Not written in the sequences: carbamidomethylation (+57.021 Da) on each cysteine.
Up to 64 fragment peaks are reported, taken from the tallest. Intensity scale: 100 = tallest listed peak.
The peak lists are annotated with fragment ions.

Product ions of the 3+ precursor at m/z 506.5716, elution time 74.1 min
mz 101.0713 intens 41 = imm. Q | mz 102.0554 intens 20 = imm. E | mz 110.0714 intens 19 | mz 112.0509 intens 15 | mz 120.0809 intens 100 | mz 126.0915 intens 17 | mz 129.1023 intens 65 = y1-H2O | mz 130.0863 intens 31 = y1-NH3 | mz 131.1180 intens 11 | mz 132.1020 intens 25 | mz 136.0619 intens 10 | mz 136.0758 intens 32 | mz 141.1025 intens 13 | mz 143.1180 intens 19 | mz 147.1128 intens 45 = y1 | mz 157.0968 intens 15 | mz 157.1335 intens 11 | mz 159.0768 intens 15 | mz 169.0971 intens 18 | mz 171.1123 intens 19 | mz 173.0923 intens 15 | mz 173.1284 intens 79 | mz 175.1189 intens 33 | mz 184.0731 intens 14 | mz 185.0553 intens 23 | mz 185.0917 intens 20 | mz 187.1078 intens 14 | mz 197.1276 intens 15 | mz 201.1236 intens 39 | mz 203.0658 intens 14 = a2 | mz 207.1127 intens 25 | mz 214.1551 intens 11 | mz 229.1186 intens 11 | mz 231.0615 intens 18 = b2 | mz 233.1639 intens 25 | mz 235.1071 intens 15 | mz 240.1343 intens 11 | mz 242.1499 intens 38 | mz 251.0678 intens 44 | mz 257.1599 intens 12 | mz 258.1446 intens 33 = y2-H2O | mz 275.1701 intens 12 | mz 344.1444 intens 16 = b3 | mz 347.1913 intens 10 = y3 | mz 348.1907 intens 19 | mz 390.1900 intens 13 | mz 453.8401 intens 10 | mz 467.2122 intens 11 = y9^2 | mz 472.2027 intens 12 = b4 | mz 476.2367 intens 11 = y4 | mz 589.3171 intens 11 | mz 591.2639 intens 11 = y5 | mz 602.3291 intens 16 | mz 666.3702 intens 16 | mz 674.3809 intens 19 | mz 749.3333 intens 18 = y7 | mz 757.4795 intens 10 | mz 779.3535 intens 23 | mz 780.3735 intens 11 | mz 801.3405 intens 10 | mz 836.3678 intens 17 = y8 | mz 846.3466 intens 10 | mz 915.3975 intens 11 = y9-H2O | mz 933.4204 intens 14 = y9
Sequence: DDLQLPSGTDEAEK
Reliability: secure
Mods: none
Theoretical neutral mass: 1516.6893 Da
Mass error: +2.4 ppm
Matched intensity: 29%
Backbone bonds with an ion: 10 of 13
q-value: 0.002
Order not shown by the fragments: G8-T9, A12-E13

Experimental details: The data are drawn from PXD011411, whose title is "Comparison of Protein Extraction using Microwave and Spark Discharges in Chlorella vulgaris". The specimen is from Chlorella vulgaris. Experimental condition: material: whole cells; treatment: spark discharge; extract: pellet; time: directly processed. For digestion, trypsin was used. Measured on Q Exactive (HCD).